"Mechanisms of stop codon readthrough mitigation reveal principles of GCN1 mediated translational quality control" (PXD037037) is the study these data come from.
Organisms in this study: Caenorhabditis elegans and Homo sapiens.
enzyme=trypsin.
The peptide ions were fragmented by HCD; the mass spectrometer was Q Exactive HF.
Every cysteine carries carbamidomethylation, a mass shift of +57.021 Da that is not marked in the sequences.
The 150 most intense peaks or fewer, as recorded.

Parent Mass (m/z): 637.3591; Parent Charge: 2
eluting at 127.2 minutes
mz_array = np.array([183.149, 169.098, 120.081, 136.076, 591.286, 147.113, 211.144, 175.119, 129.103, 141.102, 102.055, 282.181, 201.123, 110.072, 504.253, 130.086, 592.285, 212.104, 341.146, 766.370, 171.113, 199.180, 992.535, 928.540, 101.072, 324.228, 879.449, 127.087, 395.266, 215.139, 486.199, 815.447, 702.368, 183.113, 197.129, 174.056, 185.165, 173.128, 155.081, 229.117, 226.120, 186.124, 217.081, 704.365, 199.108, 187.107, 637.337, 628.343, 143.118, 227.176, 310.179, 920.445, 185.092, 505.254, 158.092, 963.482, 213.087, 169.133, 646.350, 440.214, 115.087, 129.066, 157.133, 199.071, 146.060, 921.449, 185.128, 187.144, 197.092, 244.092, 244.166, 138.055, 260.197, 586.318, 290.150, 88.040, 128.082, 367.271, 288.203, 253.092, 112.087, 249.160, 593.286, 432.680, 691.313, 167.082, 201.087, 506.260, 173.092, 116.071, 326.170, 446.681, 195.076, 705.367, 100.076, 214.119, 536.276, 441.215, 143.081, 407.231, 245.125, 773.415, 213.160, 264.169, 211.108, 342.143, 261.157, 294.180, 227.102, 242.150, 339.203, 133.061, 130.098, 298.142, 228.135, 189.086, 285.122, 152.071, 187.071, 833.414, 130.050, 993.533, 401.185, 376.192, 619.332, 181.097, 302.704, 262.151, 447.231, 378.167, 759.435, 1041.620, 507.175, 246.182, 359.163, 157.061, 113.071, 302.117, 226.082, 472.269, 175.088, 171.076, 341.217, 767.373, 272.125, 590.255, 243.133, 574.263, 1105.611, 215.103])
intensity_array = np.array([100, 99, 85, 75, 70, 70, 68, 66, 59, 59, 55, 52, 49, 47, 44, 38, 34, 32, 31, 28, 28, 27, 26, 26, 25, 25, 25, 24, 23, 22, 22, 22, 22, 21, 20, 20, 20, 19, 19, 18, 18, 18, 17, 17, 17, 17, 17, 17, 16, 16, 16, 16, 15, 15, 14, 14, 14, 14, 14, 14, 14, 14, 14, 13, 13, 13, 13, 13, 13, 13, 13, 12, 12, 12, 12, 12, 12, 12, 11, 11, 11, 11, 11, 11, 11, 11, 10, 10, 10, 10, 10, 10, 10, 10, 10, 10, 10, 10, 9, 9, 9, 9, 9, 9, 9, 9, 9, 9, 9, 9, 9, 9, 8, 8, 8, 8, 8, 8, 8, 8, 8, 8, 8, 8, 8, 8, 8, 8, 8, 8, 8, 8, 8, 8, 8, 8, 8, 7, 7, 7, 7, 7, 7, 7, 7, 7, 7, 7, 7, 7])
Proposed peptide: APILITEEM[Oxidation]IK (prob. 0.99)
Mods: oxidation on M9; Elemental formula: C57H100N12O18S; Mass error: +2.9 ppm; Backbone bonds with an ion: 8 of 10; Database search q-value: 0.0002; Protein match: NAD(P) transhydrogenase, mitochondrial (nnt-1, Q18031); Observed mass: 1272.704 Da; Order not shown by the fragments: A1-P2, T6-E7
What each peak is:
169.098  b2
147.113  y1
129.103  y1-H2O
141.102  a2
102.055  imm. E
282.181  b3
130.086  y1-NH3
766.370  y6
992.535  y8
928.540  y8-CH4SO
324.228  PIL internal
879.449  y7
395.266  b4
815.447  y7-CH4SO
702.368  y6-CH4SO
260.197  y2
367.271  a4
536.276  y4
407.231  y3
264.169  b3-H2O
993.533  y8 13C
1041.620  y9-CH4SO
507.175  TEEM[Oxidation] internal
767.373  y6 13C
1105.611  y9